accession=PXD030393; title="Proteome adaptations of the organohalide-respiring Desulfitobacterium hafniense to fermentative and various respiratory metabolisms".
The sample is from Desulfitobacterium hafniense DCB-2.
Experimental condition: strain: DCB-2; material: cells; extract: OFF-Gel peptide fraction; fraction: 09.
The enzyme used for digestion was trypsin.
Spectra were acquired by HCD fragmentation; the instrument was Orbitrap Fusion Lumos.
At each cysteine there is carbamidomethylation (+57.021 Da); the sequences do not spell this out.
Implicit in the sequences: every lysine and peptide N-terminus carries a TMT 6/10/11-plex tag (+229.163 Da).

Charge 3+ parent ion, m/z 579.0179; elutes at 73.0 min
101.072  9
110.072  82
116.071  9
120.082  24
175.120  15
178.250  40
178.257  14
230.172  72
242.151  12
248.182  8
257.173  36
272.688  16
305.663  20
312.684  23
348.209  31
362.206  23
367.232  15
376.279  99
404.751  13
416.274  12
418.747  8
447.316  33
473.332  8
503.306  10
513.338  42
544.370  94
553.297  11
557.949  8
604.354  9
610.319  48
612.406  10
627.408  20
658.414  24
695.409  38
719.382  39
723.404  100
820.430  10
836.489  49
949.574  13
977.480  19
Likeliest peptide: HGEGLILQNPAK (0.99)
Molecular formula: C72[13C]8H133N19[15N]2O21 | Precursor mass error: +7.2 ppm | Matched intensity: 66% | Backbone bonds with an ion: 10 of 11 | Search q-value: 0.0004 | Organism: Desulfitobacterium hafniense
Annotation: 723.404 [b5]; 376.279 [y1]; 544.370 [y3]; 110.072 [imm H]; 230.172 [tag ion]; 836.489 [b6]; 610.319 [b4]; 695.409 [a5]; 447.316 [y2]; 658.414 [y4]; 362.206 [b5^2]; 305.663 [b4^2]; 272.688 [y3^2]; 367.232 [b1]; 949.574 [b7]; 242.151 [int(LQ)]; 553.297 [b3]; 101.072 [imm Q]; 418.747 [b6^2]